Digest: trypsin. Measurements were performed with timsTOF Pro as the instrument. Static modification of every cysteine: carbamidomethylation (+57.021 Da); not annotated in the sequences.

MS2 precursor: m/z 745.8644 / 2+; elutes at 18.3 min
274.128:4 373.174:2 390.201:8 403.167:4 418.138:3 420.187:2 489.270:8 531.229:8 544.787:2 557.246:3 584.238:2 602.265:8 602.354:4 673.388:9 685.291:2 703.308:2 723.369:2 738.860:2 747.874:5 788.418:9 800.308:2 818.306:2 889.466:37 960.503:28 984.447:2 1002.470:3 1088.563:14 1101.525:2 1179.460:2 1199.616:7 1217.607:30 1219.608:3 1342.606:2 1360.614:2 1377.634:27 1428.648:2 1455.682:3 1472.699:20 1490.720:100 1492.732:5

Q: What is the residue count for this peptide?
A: A total of 13 residues.

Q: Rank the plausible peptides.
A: LCEQATDALVNEK (confidence 0.99)

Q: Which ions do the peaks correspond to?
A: 1490.720 is prec, 889.466 is y8, 1217.607 is y11, 960.503 is y9, 1377.634 is y12, 1088.563 is y10, 788.418 is y7, 673.388 is y6, 602.265 is b5, 390.201 is y3, 531.229 is b4, 489.270 is y4, 403.167 is b3, 602.354 is y5, 418.138 is internal-CEQ, 1002.470 is b9, 1101.525 is b10, 1360.614 is y12-NH3, 984.447 is b9-H2O, 544.787 is y10++, 373.174 is y3-NH3, 703.308 is b6

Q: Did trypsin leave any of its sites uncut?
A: There are none.

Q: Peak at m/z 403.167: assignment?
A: You are looking at b3 at m/z 403.167, which corresponds to the first 3 residues (LCE), charge 1+.